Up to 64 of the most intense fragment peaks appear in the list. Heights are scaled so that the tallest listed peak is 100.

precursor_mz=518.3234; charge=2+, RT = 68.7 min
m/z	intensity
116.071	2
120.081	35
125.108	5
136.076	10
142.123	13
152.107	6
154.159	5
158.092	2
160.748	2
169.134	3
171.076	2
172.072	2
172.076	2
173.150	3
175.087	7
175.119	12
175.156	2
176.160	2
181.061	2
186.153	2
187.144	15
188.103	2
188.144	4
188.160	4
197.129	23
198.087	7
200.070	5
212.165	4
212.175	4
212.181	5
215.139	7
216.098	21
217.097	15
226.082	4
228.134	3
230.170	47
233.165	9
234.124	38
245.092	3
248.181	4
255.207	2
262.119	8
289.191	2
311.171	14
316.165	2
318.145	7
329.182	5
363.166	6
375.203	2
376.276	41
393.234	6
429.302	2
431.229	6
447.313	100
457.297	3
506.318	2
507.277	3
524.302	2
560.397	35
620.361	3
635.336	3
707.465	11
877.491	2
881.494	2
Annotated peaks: y1+ +K[+229.1629] (376.276) | y2+ +A (447.313) | y3+ +I (560.397) | y4+ +F (707.465) | b2+ +LT (215.139) | b3+ +N (329.182) | y2-H2O+ (429.302) | b2-H2O+ (197.129) | b3-H2O+ (311.171) | a2+ (187.144) | internal TN-CO (188.103) | internal TN-H2O (198.087) | internal TN (216.098) | internal NF-CO (234.124) | internal NF (262.119) | internal TNF (363.166) | internal NFI (375.203) | immonium F (120.081) | cleaved tag (230.170)
Top candidate: LTNFIAK[+229.1629]
Match confidence: firm
Modifications: a TMT 6/10/11-plex tag on K7
Matched intensity: 69%
Cleavages seen: 5 of 6
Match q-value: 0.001
Protein's organism: Drosophila melanogaster
Measured neutral mass: 1034.632 Da
Stretches of unproven order: L1-T2

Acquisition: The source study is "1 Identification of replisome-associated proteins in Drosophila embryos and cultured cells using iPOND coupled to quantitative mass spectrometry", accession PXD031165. The analysed material came from Drosophila melanogaster. Experimental condition: material: whole embryos; time: 3-5 h after egg laying (post-MZT); extract: iPOND streptavidin pull-down of EdU-labelled nascent chromatin; multiplexed conditions: EdU pulse and thymidine chase replicates. Digestion was done with trypsin. Acquired with HCD fragmentation.